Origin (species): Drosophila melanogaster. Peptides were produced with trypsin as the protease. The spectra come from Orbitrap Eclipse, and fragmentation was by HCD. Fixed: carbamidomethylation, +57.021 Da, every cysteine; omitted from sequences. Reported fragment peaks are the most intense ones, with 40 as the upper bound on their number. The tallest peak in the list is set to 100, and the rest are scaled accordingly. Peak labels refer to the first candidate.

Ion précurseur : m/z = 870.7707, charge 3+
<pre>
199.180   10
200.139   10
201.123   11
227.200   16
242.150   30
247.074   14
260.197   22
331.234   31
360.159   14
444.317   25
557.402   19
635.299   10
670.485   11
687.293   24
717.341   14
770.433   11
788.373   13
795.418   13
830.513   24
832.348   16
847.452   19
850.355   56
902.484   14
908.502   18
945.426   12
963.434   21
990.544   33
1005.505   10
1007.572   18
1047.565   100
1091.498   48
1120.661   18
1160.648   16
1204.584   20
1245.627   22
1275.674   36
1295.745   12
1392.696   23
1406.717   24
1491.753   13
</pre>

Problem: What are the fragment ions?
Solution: 242.15 (b2), 247.07 (int MD), 260.20 (y2), 331.23 (y3), 360.16 (int IMD), 444.32 (y4), 557.40 (y5), 670.49 (y6), 687.29 (b7), 830.51 (y7), 832.35 (b8-H2O), 850.36 (b8), 945.43 (b9-H2O), 963.43 (b9), 990.54 (y8), 1047.57 (y9), 1091.50 (b10), 1160.65 (y10), 1204.58 (b11), 1275.67 (y11), 1406.72 (y12)

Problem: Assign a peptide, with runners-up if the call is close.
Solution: LQDGGSEYLQIMDLGCCIILALK [0.99]

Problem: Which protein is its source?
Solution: Replication factor C subunit 2 (Rfc37, Q9VX15), residues 331 to 353.

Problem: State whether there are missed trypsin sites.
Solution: It has none.

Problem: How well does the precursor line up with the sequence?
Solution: Against the calculated m/z of 870.7707, the error is 0.0 ppm.